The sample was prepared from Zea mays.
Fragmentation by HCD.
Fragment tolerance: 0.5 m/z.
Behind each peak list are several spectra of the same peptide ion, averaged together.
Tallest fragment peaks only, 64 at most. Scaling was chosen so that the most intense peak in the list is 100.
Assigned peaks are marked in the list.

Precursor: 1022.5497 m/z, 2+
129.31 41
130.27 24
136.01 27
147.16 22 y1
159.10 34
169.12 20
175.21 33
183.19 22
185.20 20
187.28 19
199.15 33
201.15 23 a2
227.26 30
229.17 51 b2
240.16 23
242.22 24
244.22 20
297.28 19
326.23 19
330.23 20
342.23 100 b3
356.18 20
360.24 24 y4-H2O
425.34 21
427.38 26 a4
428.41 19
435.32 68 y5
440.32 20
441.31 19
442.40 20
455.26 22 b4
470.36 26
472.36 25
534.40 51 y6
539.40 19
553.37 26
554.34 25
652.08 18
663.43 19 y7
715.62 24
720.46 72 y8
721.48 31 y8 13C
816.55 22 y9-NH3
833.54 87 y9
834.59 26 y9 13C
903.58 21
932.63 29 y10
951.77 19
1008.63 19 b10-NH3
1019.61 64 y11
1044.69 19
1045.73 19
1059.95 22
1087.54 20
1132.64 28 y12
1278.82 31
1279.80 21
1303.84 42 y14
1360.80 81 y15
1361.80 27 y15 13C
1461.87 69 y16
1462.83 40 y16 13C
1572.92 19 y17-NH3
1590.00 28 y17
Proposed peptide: IDLLQTGGNLSVLGEVGGSSK
Certainty: 99%
Modified residues: none; Intensity explained: 55%; Backbone bonds with an ion: 15 of 20; Order not fixed by the main ion series: I1-D2, G8-N9, G17-S20